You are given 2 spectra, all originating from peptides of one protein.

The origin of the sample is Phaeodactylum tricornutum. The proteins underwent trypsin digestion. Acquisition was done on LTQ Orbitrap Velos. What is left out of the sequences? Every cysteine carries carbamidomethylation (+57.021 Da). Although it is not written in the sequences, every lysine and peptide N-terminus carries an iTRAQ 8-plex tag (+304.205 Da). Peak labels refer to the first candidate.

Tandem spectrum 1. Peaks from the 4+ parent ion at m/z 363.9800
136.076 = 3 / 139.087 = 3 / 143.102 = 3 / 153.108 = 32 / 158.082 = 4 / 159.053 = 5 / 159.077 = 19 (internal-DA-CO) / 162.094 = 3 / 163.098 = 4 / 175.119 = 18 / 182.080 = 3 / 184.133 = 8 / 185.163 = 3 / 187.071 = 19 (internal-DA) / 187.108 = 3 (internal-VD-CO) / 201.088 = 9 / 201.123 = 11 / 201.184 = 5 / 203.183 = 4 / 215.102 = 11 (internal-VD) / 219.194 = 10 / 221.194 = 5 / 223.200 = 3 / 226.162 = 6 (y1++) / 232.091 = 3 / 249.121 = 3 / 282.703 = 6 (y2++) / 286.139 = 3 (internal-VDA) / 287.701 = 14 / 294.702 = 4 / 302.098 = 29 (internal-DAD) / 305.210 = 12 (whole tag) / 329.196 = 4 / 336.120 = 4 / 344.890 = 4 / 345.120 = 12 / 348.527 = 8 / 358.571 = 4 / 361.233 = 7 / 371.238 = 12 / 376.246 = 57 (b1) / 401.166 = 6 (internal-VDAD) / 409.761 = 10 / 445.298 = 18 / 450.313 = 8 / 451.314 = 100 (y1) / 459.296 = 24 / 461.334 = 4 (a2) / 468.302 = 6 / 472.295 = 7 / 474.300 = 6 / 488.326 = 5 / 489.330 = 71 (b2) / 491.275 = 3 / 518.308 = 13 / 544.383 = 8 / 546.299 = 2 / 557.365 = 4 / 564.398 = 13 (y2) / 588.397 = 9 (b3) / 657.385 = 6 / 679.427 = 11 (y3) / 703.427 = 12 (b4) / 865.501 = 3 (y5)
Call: ALVDADIK
Assignment confidence: high

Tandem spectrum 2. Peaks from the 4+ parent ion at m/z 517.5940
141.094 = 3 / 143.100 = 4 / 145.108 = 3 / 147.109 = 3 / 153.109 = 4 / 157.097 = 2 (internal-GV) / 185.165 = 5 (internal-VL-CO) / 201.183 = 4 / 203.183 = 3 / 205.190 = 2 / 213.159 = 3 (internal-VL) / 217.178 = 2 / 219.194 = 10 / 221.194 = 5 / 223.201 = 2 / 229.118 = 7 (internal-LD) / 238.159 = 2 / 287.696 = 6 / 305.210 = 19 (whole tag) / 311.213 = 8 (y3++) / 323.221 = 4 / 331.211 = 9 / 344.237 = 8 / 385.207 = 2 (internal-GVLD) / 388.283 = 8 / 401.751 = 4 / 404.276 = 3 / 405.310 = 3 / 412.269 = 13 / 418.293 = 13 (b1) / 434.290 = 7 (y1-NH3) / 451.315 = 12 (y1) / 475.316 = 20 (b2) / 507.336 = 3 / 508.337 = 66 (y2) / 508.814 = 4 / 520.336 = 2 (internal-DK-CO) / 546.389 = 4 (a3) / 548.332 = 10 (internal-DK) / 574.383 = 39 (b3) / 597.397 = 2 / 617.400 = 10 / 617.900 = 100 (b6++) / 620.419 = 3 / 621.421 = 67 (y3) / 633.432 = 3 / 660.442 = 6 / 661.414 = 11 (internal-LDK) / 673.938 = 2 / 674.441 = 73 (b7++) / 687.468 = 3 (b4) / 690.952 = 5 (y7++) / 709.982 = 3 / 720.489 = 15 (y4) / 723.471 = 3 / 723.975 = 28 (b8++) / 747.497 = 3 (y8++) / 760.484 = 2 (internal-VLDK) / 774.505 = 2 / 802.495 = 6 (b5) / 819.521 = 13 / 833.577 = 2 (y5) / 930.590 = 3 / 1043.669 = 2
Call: LGVLDKLVLGK
Assignment confidence: high

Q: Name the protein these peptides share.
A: Long-chain acyl-CoA synthetase 3 (U5TRJ3).

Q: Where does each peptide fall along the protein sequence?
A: LGVLDKLVLGK (405-415), ALVDADIK (629-636).

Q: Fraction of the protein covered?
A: 3% coverage, from 19 of 702 residues.